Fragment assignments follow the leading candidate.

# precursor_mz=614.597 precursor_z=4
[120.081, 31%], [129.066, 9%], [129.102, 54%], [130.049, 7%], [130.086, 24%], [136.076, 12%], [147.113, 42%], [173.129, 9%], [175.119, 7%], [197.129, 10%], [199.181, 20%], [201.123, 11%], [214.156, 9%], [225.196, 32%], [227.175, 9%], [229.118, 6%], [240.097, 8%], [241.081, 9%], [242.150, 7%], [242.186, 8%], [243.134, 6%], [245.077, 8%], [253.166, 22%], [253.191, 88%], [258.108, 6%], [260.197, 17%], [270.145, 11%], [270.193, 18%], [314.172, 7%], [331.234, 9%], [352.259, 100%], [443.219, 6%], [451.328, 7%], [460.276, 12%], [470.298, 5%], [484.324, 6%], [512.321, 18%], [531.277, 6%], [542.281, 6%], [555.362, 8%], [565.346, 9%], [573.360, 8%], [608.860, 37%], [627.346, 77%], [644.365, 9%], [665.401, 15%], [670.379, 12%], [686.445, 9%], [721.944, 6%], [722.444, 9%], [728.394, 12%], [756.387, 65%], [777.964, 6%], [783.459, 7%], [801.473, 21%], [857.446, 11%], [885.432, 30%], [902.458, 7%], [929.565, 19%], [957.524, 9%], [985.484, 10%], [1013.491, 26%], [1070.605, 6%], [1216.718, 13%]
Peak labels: y1 at 147.11, y2 at 260.20, y3 at 331.23, y4 at 460.28, y5 at 573.36, y6 at 686.45, y7 at 801.47, y8 at 929.57, y10++ at 565.35, y11 at 1216.72, y11++ at 608.86, y12++ at 665.40, y13++ at 721.94, b2 at 270.19, b4 at 512.32, b5 at 627.35, b6 at 756.39, b7 at 885.43, b7++ at 443.22, b8 at 1013.49, y1-H2O at 129.10, y1-NH3 at 130.09, y2-H2O at 242.19, y7-H2O at 783.46, b2-NH3 at 253.17, a4 at 484.32, a6 at 728.39, int(IS-CO) at 173.13, int(LI-CO) at 199.18, int(IS) at 201.12, int(QL-CO) at 214.16, int(LI) at 227.18, int(DL) at 229.12, int(EQ-H2O) at 240.10, int(QL) at 242.15, int(IE) at 243.13, int(ED) at 245.08, int(EQ) at 258.11, int(IEA) at 314.17, int(LKDL) at 470.30, y13++ M+1 at 722.44
Call: IRIEDEEQLISSLKDLIEAIK
How sure: 0.99
Runners-up: none
Elemental formula: C108H187N27O37; Backbone bonds with an ion: 17 of 20; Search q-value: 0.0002; Protein's organism: Treponema denticola; Precursor neutral mass: 2454.359 Da; Residues whose order the peaks leave open: I1-R2, I3-E4, S12-L13

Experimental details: The origin of the sample is Treponema denticola ATCC 35405. Sample details: strain: ATCC 35405. The digestion used trypsin. Instrument used: Q Exactive.